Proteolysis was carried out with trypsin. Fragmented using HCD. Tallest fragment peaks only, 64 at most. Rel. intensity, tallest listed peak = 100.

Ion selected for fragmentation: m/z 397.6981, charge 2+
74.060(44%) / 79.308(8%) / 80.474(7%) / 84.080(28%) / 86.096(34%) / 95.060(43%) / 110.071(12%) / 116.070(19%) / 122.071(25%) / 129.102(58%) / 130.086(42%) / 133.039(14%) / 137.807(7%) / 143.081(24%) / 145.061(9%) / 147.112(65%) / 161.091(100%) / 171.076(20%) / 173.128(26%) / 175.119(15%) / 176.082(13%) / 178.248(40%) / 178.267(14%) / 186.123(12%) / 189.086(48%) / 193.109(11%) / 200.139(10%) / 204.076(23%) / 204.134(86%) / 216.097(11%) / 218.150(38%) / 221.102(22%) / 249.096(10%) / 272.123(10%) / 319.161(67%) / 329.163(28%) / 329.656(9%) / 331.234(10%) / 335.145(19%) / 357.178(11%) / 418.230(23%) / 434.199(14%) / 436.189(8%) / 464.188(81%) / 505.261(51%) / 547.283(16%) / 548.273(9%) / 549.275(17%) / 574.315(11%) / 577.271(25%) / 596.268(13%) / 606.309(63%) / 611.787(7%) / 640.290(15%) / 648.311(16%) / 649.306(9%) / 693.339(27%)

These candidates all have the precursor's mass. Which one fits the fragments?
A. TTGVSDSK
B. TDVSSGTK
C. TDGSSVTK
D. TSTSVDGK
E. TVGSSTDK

Answer D: TSTSVDGK.

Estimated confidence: 0.99
Ions assigned:
161.091,a2
204.134,y2
319.161,y3
147.112,y1
606.309,y6
129.102,y1-H2O
505.261,y5
189.086,b2
74.060,a1
130.086,y1-NH3
84.080,immonium K-NH3
693.339,y7
418.230,y4
171.076,b2-H2O
186.123,y2-H2O
272.123,b3-H2O